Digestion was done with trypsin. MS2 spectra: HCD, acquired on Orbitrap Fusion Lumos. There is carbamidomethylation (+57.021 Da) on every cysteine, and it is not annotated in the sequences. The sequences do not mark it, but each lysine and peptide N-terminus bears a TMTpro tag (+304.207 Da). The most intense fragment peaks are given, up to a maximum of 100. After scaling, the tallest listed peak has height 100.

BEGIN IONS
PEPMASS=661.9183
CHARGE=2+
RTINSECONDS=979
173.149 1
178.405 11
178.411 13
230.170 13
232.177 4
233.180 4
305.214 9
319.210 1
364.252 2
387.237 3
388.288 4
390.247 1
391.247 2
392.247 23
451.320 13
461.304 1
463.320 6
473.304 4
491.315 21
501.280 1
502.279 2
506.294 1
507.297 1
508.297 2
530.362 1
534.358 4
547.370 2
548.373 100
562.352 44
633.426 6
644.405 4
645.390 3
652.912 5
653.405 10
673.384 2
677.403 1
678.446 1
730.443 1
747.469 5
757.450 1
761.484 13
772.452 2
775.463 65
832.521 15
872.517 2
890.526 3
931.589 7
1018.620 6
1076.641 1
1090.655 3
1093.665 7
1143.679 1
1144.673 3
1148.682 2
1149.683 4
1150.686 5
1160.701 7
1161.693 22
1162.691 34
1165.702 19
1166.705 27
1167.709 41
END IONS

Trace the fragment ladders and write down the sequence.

Precursor m/z = 661.9183, charge = 2+, neutral mass = 1321.822 Da.

y series, read from the C-terminus, beginning at water plus a proton (19.018):
y1 451.320: +432.302 = K(+304.21)
y2 548.373: +97.053 = P
y4 761.484: +213.111 = tentatively G + R, or N + V, order unknown
y5 832.521: +71.037 = A
y6 931.589: +99.068 = V
Gap between the last y ion and the whole peptide (MH+): 391.24 = S with the terminal +304.21

The b series goes from the N-terminus, and its starting value is a proton (1.007):
b1 392.247: +391.240 = S with the terminal +304.21
b2 491.315: +99.068 = V
b3 562.352: +71.037 = A
b5 775.463: +213.111 = tentatively G + R, or N + V, order unknown
b6 872.517: +97.054 = P
Difference between MH+ less water and the last b ion: 432.30 = K(+304.21)

These singly charged ions give only part of the sequence: SVA<213.111>PK.

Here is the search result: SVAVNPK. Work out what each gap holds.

VN weighs 213.111, for the gap of 213.111.
The whole peptide comes to 1321.821 Da, against 1321.822 measured.

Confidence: 98%
Peak assignments:
305.214 → whole tag
364.252 → a1
392.247 → b1
451.320 → y1
463.320 → a2
473.304 → b2-H2O
491.315 → b2
530.362 → y2-H2O
534.358 → a3
548.373 → y2
562.352 → b3
644.405 → y3-H2O
645.390 → y3-NH3
652.912 → prec-H2O++
653.405 → prec-NH3++
747.469 → a5
757.450 → b5-H2O
761.484 → y4
775.463 → b5
832.521 → y5
872.517 → b6
931.589 → y6